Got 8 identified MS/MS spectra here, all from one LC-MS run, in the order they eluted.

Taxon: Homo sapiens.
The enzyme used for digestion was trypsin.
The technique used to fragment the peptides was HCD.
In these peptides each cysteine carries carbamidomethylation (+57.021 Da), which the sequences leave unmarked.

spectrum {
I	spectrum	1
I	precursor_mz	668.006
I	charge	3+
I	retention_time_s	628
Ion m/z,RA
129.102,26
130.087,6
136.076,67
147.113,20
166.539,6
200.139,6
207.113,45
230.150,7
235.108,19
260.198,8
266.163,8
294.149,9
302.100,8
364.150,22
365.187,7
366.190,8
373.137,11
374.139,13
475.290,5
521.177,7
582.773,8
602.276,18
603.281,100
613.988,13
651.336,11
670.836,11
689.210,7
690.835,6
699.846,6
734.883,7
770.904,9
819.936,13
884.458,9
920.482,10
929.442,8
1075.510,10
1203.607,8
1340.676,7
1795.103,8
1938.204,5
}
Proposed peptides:
- YAEVAKHKEQNNDSQLK (prob. 99%)
Annotation: 129.102 [y1-H2O], 130.087 [y1-NH3], 136.076 [Imm-Y], 147.113 [y1], 200.139 [internal AK], 207.113 [a2], 235.108 [b2], 260.198 [y2], 266.163 [internal KH], 364.150 [b3], 475.290 [y4], 670.836 [y11^2+], 734.883 [y12^2+], 819.936 [y14^2+], 884.458 [y15^2+], 929.442 [y8-NH3], 1075.510 [y9], 1203.607 [y10], 1340.676 [y11]

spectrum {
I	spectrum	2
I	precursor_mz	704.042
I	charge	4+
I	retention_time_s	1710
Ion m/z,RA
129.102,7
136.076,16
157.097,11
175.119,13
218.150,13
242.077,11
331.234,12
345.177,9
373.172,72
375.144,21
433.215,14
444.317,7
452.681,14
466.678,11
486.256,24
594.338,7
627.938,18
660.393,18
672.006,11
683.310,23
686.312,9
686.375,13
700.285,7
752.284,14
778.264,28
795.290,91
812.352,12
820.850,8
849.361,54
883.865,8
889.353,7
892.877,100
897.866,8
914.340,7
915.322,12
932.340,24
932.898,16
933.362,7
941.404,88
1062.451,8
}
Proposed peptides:
- (+43.01)-DRDYSDHPSGGSYRDSYESYGNSR (prob. 90%)
Annotation: 136.076 [Imm-Y], 175.119 [y1], 433.215 [y4], 466.678 [b7^2+], 627.938 [y17^3+], 683.310 [y6], 778.264 [b6-NH3], 795.290 [b6], 812.352 [y7], 820.850 [y14^2+], 849.361 [y15^2+], 883.865 [y16-H2O^2+], 892.877 [y16^2+], 914.340 [b7-H2O], 915.322 [b7-NH3], 932.340 [b7], 932.898 [y17-NH3^2+], 941.404 [y17^2+], 1062.451 [y9]

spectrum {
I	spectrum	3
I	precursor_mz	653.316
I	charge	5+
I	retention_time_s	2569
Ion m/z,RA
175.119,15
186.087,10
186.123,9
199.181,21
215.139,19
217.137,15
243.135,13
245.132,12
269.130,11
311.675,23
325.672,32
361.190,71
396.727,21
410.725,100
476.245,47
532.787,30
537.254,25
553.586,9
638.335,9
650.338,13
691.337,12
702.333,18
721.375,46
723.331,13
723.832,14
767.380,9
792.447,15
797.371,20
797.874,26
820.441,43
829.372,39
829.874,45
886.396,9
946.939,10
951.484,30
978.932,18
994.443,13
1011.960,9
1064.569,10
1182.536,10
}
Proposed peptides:
- NRHEIAVMLLEGGANPDAKDHYEATAM(+15.99)HR (prob. 90%)
Annotation: 175.119 [y1], 186.087 [internal AN], 215.139 [internal EI-CO], 217.137 [internal ML-CO], 243.135 [internal EI], 245.132 [internal ML], 269.130 [b4^2+], 325.672 [b5^2+], 361.190 [b6^2+], 410.725 [b7^2+], 476.245 [b8^2+], 532.787 [b9^2+], 537.254 [b4], 638.335 [y6-CH4SO], 650.338 [b5], 691.337 [y12-CH4SO^2+], 702.333 [y6], 721.375 [b6], 723.331 [y12^2+], 723.832 [y12^2+ iso1], 767.380 [y7-CH4SO], 792.447 [a7], 797.371 [y14-CH4SO^2+], 797.874 [y14-CH4SO^2+ iso1], 820.441 [b7], 829.372 [y14^2+], 829.874 [y14^2+ iso1], 886.396 [y15^2+], 946.939 [y18-CH4SO^2+], 951.484 [b8], 978.932 [y18^2+], 994.443 [y8], 1064.569 [b9], 1182.536 [y10-CH4SO]

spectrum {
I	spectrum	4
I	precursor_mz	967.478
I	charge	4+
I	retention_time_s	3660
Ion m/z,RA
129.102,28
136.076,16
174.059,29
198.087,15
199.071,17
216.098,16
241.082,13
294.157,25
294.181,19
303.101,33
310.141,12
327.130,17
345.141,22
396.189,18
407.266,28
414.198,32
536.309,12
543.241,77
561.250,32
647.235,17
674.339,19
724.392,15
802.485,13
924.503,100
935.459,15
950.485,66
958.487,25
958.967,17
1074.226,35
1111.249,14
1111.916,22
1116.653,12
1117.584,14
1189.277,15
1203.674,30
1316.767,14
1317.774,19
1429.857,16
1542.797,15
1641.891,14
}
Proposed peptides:
- (+42.01)-MESQEPTESSQNGKQYIISEELISEGKWVKLEK (prob. 90%)
Annotation: 129.102 [y1-H2O], 136.076 [Imm-Y], 174.059 [b1], 303.101 [b2], 327.130 [internal ESQ-H2O], 345.141 [internal ESQ], 647.235 [b5], 802.485 [y6], 1074.226 [y28^3+], 1116.653 [y9], 1203.674 [y10], 1316.767 [y11], 1317.774 [y11 iso1], 1429.857 [y12]

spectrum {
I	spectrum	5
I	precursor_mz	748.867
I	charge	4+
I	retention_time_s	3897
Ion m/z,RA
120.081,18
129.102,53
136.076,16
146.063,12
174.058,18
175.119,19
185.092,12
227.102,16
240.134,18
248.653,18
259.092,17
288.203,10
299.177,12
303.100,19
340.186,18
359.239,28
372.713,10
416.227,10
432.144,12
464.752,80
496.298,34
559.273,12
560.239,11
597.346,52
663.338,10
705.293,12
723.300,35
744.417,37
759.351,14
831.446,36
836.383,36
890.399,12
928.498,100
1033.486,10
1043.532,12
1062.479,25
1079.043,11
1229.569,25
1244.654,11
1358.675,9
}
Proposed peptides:
- (+42.01)-MEEKYLPELMAEKDSLDPSFTHALR (prob. 99%)
Annotation: 120.081 [Imm-F], 136.076 [Imm-Y], 146.063 [a1], 174.058 [b1], 175.119 [y1], 185.092 [internal PS], 227.102 [internal PE], 248.653 [y4^2+], 259.092 [internal EE], 288.203 [y2], 299.177 [y5^2+], 303.100 [b2], 340.186 [internal LPE], 359.239 [y3], 372.713 [y6^2+], 416.227 [y7^2+], 432.144 [b3], 464.752 [y8^2+], 496.298 [y4], 560.239 [b4], 597.346 [y5], 705.293 [b5-H2O], 723.300 [b5], 744.417 [y6], 831.446 [y7], 836.383 [b6], 928.498 [y8], 1043.532 [y9], 1062.479 [b8], 1079.043 [y19^2+], 1358.675 [y12]

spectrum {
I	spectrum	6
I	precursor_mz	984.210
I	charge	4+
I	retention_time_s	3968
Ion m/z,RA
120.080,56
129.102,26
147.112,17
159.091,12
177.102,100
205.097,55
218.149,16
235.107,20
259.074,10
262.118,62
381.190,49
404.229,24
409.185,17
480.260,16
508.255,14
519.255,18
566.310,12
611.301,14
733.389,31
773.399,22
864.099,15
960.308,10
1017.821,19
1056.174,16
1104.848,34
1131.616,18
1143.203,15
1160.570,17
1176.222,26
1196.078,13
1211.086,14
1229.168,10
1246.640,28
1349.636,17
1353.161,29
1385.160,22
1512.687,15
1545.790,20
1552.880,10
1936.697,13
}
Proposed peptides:
- GFGFVDFNSEEDAKAAKEAMEDGEIDGNKVTLDWAK (prob. 90%)
Annotation: 120.080 [Imm-F], 129.102 [y1-H2O], 147.112 [y1], 159.091 [Imm-W], 177.102 [a2], 205.097 [b2], 218.149 [y2], 262.118 [b3], 381.190 [a4], 404.229 [y3], 409.185 [b4], 480.260 [a5], 508.255 [b5], 519.255 [y4], 566.310 [y10^2+], 733.389 [y6], 773.399 [y14^2+], 864.099 [y24^3+], 1131.616 [y10], 1160.570 [y21^2+], 1196.078 [y22^2+], 1246.640 [y11], 1353.161 [y25^2+], 1545.790 [y14]

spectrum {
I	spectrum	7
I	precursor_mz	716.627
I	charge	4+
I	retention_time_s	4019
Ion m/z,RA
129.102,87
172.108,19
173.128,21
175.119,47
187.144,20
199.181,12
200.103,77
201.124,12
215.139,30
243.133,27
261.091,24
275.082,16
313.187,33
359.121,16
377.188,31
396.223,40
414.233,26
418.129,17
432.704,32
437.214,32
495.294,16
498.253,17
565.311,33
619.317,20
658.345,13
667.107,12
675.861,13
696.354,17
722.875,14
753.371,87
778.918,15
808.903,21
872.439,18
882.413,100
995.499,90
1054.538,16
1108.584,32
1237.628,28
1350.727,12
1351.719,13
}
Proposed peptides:
- (+43.01)-GVITVKDGKTLNDELEIIEGMKFDR (prob. 99%)
Annotation: 172.108 [a2], 173.128 [internal TV-CO], 175.119 [y1], 187.144 [internal IT-CO], 200.103 [b2], 201.124 [internal TV], 215.139 [internal IT], 243.133 [internal EL], 313.187 [b3], 359.121 [internal NDE], 377.188 [y6^2+], 396.223 [b4-H2O], 414.233 [b4], 432.704 [y7-H2O^2+], 437.214 [y3], 495.294 [b5-H2O], 498.253 [y8^2+], 565.311 [y4], 619.317 [y10^2+], 675.861 [y11^2+], 696.354 [y5], 753.371 [y6], 882.413 [y7], 995.499 [y8], 1054.538 [y18^2+], 1108.584 [y9], 1237.628 [y10]

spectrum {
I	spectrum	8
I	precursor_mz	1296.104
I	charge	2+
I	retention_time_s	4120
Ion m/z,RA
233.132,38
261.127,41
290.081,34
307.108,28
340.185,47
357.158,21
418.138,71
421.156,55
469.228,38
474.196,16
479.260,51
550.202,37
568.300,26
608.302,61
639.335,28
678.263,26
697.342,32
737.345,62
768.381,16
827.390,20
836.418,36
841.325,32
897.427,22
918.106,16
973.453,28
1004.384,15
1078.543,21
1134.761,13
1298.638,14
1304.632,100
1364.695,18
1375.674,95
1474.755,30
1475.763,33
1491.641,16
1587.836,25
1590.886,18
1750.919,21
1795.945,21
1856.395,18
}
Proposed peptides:
- M(+15.99)LCEQYYLVAPELEVEEFNAK (prob. 99%)
Annotation: 233.132 [a2], 261.127 [b2], 290.081 [internal CE], 340.185 [internal PEL], 357.158 [b3-CH4SO], 418.138 [internal CEQ], 421.156 [b3], 469.228 [internal PELE], 479.260 [y4], 550.202 [b4], 568.300 [internal PELEV], 608.302 [y5], 678.263 [b5], 697.342 [internal PELEVE], 737.345 [y6], 836.418 [y7], 841.325 [b6], 1004.384 [b7], 1078.543 [y9], 1304.632 [y11], 1375.674 [y12], 1474.755 [y13], 1475.763 [y13 iso1], 1587.836 [y14], 1750.919 [y15]